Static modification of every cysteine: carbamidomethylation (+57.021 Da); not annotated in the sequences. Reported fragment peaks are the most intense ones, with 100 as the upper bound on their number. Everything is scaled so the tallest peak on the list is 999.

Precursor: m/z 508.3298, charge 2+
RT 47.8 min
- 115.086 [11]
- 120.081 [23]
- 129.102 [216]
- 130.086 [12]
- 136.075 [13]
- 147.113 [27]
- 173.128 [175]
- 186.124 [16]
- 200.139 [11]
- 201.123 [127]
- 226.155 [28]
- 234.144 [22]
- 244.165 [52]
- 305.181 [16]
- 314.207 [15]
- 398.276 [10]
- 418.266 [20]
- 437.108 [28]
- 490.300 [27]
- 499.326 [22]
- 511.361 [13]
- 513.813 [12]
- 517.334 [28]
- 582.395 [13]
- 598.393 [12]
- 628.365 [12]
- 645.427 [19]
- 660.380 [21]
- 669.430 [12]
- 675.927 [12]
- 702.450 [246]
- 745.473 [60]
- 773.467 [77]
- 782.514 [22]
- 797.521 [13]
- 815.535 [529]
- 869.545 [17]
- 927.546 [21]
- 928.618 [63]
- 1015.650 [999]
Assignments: 147.113 = y1 +K | 234.144 = y2 +S | 305.181 = y3 +A | 418.266 = y4 +I | 517.334 = y5 +V | 645.427 = y6 +K | 702.450 = y7 +G | 815.535 = y8 +L | 928.618 = y9 +L | 201.123 = b2 +SL | 314.207 = b3 +L | 499.326 = b5 +GK | 598.393 = b6 +V | 782.514 = b8 +IA | 869.545 = b9 +S | 129.102 = y1-18 | 130.086 = y1-17 | 797.521 = y8-18 | 173.128 = a2 | 1015.650 = precursor | 186.124 = internal GK | 398.276 = internal LGKV
Call: SLLGKVIASK
Assignment confidence: 99%
PTMs: none | Formula: C46H86N12O13 | Precursor mass error: +1.3 ppm | Intensity explained: 86% | Cleavages seen: 9 of 9 | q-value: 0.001 | Protein's organism: Homo sapiens

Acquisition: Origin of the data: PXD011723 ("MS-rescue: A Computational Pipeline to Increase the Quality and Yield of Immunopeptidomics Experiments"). The analysed material came from Homo sapiens. Immunopeptidomics of the Jurkat T-cell leukemia line, in which HLA class I peptides were isolated after cell lysis with different detergents at concentrations above or below their critical micelle concentration. The data serve to test a computational pipeline that refines peptide-spectrum assignment using the HLA allele binding specificities of the cell line. Enzyme: none (no digestion step). Note that the instrument was Orbitrap Fusion Lumos.